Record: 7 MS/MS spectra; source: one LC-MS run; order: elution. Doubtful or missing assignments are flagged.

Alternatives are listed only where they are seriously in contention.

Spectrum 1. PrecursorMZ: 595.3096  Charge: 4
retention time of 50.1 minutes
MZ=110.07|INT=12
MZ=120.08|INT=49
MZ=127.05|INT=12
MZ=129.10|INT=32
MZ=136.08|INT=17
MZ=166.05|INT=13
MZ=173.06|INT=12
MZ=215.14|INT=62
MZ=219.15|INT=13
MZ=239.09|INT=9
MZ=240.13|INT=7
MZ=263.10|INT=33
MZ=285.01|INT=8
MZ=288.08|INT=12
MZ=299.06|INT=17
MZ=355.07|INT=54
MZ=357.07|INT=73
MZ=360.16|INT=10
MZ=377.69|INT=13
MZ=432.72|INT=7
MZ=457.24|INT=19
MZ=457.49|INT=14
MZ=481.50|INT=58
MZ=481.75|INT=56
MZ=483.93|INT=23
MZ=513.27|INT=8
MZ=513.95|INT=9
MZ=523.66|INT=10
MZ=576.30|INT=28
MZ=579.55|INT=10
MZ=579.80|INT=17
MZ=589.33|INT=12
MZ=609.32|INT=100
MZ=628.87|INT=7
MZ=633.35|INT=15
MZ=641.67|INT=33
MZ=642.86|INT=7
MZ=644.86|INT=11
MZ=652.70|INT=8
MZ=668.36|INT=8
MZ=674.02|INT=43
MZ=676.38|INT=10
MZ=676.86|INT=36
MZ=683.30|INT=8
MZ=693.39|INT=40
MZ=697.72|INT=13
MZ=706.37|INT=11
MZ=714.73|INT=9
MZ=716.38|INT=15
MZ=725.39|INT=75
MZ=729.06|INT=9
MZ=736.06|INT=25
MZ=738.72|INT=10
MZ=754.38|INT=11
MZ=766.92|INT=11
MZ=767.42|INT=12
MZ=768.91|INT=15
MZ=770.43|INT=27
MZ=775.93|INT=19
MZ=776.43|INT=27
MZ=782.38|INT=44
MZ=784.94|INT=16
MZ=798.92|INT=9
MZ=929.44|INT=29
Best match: GDDAPRAVFPSIVGRPRHQGVM(+15.99)
Certainty: strong, 90%
Other candidates: n/a
Assignments: 166.05 y(1), 633.35 y(11)++, 676.86 y(12)++, 725.39 y(13)++, 483.93 y(13)+++, 798.92 y(14)++, 697.72 y(19)+++, 736.06 y(20)+++, 173.06 b(2), 288.08 b(3), 782.38 b(8), 929.44 b(9), 644.86 y(12)-CH4SO++, 693.39 y(13)-CH4SO++, 716.38 y(13)-H2O++, 766.92 y(14)-CH4SO++, 754.38 a(8), 576.30 internal PRHQG, 110.07 imm. H, 120.08 imm. F, 767.42 y(14)-CH4SO++ isotope

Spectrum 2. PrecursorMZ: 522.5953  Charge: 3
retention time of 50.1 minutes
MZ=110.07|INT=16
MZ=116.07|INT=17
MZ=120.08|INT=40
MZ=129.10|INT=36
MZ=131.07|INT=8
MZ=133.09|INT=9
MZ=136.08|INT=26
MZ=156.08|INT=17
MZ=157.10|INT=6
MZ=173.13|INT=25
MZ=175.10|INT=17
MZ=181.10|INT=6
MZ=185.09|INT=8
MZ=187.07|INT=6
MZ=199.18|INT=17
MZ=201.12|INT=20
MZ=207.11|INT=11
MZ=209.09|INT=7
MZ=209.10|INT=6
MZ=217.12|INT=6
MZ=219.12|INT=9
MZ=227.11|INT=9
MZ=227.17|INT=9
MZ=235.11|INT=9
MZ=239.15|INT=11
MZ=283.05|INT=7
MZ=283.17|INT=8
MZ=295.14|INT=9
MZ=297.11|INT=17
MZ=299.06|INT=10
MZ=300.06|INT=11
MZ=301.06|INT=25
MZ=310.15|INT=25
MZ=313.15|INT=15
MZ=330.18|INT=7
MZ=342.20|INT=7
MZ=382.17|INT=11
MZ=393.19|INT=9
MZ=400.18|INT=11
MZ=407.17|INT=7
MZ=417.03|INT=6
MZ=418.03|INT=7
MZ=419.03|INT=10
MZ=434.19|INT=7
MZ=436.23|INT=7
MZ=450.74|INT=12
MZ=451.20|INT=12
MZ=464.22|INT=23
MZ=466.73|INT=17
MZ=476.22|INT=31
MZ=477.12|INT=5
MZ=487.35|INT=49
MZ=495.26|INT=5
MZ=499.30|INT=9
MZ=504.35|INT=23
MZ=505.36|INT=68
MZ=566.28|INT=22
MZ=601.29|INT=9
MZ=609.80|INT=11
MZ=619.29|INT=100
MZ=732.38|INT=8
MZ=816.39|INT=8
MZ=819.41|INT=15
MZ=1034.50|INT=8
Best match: LSFSPSQSLPASHAH
Certainty: very strong, 99%
Other candidates: n/a
Assignments: 156.08 y(1), 227.11 y(2), 451.20 y(4), 619.29 y(6), 310.15 y(6)++, 732.38 y(7), 819.41 y(8), 1034.50 y(10), 566.28 y(11)++, 609.80 y(12)++, 201.12 b(2), 209.10 y(2)-H2O, 330.18 b(3)-H2O, 816.39 b(8)-H2O, 173.13 a(2), 295.14 internal PSQ-H2O, 313.15 internal PSQ, 393.19 internal PASH, 400.18 internal SPSQ, 464.22 internal PASHA, 110.07 imm. H, 120.08 imm. F

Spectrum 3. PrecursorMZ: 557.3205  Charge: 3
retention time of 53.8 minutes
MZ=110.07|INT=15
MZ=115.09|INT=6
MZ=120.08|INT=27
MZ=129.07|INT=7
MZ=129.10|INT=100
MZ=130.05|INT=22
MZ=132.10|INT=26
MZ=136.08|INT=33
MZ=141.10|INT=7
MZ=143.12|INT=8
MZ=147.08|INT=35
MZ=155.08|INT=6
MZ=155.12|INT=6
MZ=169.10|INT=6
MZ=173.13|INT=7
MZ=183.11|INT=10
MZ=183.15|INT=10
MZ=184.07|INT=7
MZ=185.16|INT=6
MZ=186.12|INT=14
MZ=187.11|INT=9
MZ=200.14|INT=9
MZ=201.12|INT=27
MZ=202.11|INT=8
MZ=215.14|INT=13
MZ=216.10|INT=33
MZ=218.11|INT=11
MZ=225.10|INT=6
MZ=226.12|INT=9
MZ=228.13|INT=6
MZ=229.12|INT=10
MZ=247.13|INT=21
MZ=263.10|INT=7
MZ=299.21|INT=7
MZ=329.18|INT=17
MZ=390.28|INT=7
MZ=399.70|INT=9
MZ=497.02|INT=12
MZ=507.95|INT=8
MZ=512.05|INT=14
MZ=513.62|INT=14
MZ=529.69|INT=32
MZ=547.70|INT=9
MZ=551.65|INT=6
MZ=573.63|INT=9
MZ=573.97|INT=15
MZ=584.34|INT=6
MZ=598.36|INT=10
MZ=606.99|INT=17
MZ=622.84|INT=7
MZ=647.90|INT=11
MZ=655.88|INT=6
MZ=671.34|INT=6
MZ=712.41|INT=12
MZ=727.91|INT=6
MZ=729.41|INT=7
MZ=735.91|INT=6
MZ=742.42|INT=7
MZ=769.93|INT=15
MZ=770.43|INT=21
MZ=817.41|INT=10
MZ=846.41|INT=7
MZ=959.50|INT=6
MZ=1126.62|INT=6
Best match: KAVGGLGKLGKDAVEDL
Certainty: very strong, 99%
Other candidates: n/a
Assignments: 132.10 y(1), 247.13 y(2), 846.41 y(8), 959.50 y(9), 735.91 y(15)++, 200.14 b(2), 299.21 b(3), 598.36 b(13)++, 647.90 b(14)++, 712.41 b(15)++, 769.93 b(16)++, 229.12 y(2)-H2O, 1126.62 y(11)-H2O, 183.11 b(2)-NH3, 141.10 b(3)-H2O++, 551.65 parent-NH3+++, 770.43 b(16)++ isotope

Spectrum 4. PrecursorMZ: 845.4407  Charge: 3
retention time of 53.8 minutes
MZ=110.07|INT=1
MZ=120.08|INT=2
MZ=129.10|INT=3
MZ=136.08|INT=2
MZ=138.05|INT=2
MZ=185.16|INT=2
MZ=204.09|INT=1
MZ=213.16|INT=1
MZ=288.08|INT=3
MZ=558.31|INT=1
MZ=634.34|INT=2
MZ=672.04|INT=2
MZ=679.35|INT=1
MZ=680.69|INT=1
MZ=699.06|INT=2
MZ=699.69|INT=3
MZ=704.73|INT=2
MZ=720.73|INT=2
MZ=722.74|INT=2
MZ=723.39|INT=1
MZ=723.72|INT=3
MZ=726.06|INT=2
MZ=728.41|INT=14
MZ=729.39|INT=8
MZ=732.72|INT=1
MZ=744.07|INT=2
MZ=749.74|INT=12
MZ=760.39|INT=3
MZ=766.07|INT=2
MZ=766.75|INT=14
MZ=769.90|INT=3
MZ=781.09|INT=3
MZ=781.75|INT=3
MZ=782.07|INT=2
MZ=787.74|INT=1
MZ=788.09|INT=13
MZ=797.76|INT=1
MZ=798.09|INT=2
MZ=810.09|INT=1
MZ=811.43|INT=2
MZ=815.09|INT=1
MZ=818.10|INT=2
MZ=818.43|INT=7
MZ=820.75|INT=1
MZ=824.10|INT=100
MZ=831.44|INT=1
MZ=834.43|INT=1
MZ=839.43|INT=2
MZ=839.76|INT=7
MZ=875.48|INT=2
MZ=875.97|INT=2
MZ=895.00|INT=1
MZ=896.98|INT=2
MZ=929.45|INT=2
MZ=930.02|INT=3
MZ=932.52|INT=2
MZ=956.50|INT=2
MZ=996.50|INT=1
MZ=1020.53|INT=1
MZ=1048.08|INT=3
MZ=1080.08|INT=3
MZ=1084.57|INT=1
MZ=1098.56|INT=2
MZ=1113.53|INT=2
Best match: GDDAPRAVFPSIVGRPRHQGVM(+15.99)VG
Certainty: weak, 60%
Other candidates: n/a
Assignments: 996.50 y(9), 749.74 y(21)+++, 788.09 y(22)+++, 288.08 b(3), 929.45 b(9), 1113.53 b(11), 769.90 b(15)++, 818.43 b(16)++, 679.35 y(7)-CH4SO, 1080.08 y(20)-NH3++, 956.50 b(18)-NH3++, 1020.53 b(19)-NH3++, 1098.56 b(21)-NH3++, 824.10 parent-CH4SO+++, 839.43 parent-H2O+++, 839.76 parent-NH3+++, 110.07 imm. H, 120.08 imm. F

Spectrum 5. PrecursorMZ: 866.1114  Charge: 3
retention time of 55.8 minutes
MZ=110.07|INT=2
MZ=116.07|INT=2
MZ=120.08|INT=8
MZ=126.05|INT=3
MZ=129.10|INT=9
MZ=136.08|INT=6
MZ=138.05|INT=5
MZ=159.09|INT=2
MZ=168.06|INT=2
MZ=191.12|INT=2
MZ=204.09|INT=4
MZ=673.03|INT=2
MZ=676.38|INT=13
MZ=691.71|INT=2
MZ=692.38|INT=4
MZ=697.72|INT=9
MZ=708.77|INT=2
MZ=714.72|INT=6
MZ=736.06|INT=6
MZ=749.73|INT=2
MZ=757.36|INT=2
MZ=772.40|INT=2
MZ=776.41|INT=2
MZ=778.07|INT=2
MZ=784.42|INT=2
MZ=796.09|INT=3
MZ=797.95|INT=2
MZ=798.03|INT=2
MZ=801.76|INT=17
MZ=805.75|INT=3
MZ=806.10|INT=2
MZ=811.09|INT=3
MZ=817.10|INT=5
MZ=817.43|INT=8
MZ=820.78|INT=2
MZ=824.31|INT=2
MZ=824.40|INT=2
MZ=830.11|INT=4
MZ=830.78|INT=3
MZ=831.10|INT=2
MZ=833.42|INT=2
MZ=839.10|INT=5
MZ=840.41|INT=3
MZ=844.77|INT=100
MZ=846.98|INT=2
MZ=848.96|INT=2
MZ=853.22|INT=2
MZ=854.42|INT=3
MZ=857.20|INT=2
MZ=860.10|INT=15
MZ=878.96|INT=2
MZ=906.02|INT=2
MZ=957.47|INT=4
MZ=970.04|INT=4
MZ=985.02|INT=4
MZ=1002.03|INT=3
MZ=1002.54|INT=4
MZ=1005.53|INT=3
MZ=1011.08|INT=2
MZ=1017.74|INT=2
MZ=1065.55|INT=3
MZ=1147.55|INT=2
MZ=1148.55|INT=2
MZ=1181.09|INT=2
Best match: FAGDDAPRAVFPSIVGRPRHQGVM(+15.99)
Certainty: weak, 60%
Other candidates: n/a
Assignments: 840.41 y(7), 1147.55 b(11), 772.40 b(15)++, 878.96 b(17)++, 1005.53 b(19)++, 776.41 y(7)-CH4SO, 1002.03 y(18)-NH3++, 1181.09 y(22)-NH3++, 1065.55 b(20)-NH3++, 191.12 a(2), 844.77 parent-CH4SO+++, 860.10 parent-H2O+++, 110.07 imm. H, 120.08 imm. F, 1148.55 b(11) isotope

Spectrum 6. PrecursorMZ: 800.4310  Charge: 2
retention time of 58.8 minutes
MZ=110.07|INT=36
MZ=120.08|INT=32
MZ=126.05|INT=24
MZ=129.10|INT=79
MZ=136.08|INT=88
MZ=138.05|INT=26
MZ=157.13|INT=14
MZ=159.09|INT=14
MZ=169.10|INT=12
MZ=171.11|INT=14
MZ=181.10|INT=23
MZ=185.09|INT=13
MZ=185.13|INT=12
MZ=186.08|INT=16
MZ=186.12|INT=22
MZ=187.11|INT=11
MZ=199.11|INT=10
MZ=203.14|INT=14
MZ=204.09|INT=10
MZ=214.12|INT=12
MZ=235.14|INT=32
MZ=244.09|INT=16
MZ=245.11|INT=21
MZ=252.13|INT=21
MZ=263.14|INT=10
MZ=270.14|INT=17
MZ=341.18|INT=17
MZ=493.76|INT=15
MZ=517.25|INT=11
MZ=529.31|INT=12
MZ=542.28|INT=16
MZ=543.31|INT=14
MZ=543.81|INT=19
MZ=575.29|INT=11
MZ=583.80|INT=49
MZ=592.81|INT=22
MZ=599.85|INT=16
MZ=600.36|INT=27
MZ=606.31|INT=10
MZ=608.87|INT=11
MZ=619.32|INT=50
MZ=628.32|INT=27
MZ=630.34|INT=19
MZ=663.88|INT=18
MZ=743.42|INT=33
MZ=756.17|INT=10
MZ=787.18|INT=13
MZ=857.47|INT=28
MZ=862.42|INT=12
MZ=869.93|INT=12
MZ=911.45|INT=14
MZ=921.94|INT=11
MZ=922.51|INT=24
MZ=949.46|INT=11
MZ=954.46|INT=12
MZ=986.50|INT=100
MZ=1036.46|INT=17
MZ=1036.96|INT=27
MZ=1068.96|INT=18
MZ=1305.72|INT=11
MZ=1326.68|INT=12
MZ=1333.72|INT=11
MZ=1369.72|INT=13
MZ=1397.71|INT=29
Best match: NVM(+15.99)RIINEPTAAAIA
Certainty: very strong, 99%
Other candidates: n/a
Assignments: 203.14 y(2), 214.12 b(2), 517.25 b(4), 630.34 b(5), 743.42 b(6), 857.47 b(7), 986.50 b(8), 493.76 b(8)++, 542.28 b(9)++, 592.81 b(10)++, 628.32 b(11)++, 1326.68 b(12), 1397.71 b(13), 185.13 y(2)-H2O, 1369.72 y(13)-NH3, 922.51 b(8)-CH4SO, 583.80 b(10)-H2O++, 619.32 b(11)-H2O++, 1333.72 b(13)-CH4SO, 186.12 a(2), 252.13 internal PTA-H2O, 270.14 internal PTA, 341.18 internal PTAA

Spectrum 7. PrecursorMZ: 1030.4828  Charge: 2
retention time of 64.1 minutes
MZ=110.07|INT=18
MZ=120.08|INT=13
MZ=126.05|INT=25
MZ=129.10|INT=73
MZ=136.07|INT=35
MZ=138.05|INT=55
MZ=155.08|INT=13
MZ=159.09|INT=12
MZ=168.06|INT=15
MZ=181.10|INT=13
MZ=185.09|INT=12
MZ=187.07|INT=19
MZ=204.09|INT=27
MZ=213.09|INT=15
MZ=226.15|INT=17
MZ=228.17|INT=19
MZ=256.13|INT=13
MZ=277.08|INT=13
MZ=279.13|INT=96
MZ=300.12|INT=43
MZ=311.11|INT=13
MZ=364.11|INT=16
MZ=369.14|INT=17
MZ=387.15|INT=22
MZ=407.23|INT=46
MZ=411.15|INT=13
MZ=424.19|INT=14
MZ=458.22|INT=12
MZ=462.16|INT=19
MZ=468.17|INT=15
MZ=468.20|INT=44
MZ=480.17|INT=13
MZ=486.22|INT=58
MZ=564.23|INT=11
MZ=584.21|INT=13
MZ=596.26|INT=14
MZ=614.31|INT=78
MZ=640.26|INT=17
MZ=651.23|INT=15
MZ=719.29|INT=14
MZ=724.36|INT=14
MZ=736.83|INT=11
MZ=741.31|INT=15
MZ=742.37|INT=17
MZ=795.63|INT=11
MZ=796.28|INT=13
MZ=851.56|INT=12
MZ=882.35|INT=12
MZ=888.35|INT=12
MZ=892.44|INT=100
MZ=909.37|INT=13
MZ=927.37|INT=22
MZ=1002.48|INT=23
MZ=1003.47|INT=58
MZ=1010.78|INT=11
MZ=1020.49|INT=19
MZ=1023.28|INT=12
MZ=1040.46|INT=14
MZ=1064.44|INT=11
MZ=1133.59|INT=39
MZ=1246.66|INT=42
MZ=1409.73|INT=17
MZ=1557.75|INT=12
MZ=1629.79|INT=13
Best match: GETSEM(+15.99)YLIQPDSSVKPY
Certainty: strong, 90%
Other candidates: n/a
Assignments: 279.13 y(2), 407.23 y(3), 892.44 y(8), 1020.49 y(9), 1133.59 y(10), 1246.66 y(11), 1409.73 y(12), 187.07 b(2), 651.23 b(6), 927.37 b(8), 1040.46 b(9), 1002.48 y(9)-H2O, 1003.47 y(9)-NH3, 796.28 b(7)-H2O, 909.37 b(8)-H2O, 300.12 internal PDS, 364.11 internal SEM(+15.99), 387.15 internal PDSS, 424.19 internal M(+15.99)YL, 486.22 internal PDSSV, 614.31 internal PDSSVK, 136.07 imm. Y

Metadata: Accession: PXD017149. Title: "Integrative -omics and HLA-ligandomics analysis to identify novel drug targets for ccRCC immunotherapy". The biological material was derived from Homo sapiens. HLA class I (W6/32) and class II (Tü39, L243) peptide complexes immunoaffinity purified from tissue; peptides analysed by reversed-phase nanoLC-MS/MS on LTQ Orbitrap, five technical replicates per sample; Proteome Discoverer search, unspecific cleavage, 5% FDR. Protease treatment was omitted before the peptides were measured. Acquired on LTQ Orbitrap with HCD.